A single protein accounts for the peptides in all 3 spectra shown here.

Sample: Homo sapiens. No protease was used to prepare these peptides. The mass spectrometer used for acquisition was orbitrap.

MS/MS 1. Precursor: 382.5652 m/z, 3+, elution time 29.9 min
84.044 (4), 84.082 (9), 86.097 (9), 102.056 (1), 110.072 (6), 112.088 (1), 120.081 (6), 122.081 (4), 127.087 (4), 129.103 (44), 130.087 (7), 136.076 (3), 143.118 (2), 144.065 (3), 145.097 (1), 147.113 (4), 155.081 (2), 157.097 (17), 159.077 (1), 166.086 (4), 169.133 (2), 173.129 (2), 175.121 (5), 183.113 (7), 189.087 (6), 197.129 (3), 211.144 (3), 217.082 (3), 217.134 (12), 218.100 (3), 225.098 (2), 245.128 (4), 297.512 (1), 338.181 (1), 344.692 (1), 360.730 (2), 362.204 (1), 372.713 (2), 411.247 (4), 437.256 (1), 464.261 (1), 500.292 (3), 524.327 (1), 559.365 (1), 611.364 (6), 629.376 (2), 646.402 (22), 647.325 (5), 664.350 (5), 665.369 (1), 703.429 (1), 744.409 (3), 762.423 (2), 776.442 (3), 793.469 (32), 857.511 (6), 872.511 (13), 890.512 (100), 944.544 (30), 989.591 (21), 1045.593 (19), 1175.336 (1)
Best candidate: GVVPFSQRKK
Probability: 0.99
Annotation: 147.11 y1 | 559.37 y4 | 646.40 y5 | 793.47 y6 | 890.51 y7 | 297.51 y7+++ | 989.59 y8 | 157.10 b2 | 500.29 b5 | 130.09 y1-NH3 | 629.38 y5-NH3 | 776.44 y6-NH3 | 872.51 y7-H2O | 437.26 y7-NH3++ | 129.10 a2 | 169.13 VP-CO internal | 197.13 VP internal | 217.13 PF-CO internal | 245.13 PF internal | 84.04 Imm-Q-NH3 | 84.08 Imm-K-NH3 | 112.09 Imm-R-NH3 | 120.08 Imm-F

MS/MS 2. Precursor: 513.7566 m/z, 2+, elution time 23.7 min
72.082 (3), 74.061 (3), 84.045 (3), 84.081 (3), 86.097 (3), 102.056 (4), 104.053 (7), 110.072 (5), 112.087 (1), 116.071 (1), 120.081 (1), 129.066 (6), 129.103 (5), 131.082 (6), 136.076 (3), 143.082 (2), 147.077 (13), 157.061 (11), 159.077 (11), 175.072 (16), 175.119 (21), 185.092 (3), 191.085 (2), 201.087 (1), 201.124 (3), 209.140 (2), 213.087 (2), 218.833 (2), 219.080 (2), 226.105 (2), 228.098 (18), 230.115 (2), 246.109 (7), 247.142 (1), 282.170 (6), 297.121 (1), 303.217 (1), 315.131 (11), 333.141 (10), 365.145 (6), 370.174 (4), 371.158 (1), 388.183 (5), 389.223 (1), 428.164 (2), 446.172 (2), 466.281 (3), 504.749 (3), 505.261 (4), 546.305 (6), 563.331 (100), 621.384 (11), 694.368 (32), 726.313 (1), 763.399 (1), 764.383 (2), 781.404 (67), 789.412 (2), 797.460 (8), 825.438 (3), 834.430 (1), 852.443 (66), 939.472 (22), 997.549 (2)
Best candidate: SSASMPYKR
Probability: 0.99
Annotation: 175.12 y1 | 303.22 y2 | 466.28 y3 | 563.33 y4 | 282.17 y4++ | 694.37 y5 | 781.40 y6 | 852.44 y7 | 939.47 y8 | 175.07 b2 | 246.11 b3 | 333.14 b4 | 546.31 y4-NH3 | 763.40 y6-H2O | 764.38 y6-NH3 | 834.43 y7-H2O | 157.06 b2-H2O | 228.10 b3-H2O | 315.13 b4-H2O | 446.17 b5-H2O | 147.08 a2 | 504.75 prec-H2O++ | 131.08 SA-CO internal | 159.08 SA internal | 191.09 SM-CO internal | 219.08 SM internal | 84.08 Imm-K-NH3 | 104.05 Imm-M | 112.09 Imm-R-NH3 | 136.08 Imm-Y

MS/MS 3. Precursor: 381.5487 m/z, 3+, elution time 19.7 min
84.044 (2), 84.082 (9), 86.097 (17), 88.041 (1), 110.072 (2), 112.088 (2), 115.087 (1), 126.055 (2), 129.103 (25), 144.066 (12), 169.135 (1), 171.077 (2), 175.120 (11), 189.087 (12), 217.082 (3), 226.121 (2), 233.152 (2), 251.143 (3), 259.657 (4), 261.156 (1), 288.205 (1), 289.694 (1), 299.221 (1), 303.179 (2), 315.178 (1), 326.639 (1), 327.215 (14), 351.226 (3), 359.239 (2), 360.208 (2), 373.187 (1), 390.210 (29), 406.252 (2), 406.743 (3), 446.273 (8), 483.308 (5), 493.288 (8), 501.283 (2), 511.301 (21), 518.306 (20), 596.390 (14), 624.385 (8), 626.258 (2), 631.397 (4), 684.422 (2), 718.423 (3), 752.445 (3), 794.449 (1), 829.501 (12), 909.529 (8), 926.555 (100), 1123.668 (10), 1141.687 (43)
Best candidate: DTPQLERKR
Probability: 0.95
Annotation: 175.12 y1 | 351.23 y5++ | 829.50 y6 | 926.56 y7 | 217.08 b2 | 684.42 y5-NH3 | 406.25 y6-H2O++ | 406.74 y6-NH3++ | 909.53 y7-NH3 | 88.04 a1 | 189.09 a2 | 752.45 PQLERK internal | 84.04 Imm-E-H2O | 84.08 Imm-K-NH3 | 86.10 Imm-L/I | 112.09 Imm-R-NH3
Probably mixed in: RVAPSLKSQR (3+, m/z 381.23): 303.18 y2 | 327.22 b3 | 390.21 y3 | 511.30 b5 | 518.31 y4 | 624.39 b6 | 718.42 y6

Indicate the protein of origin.
E3 ubiquitin-protein ligase UBR5 (UBR5, O95071).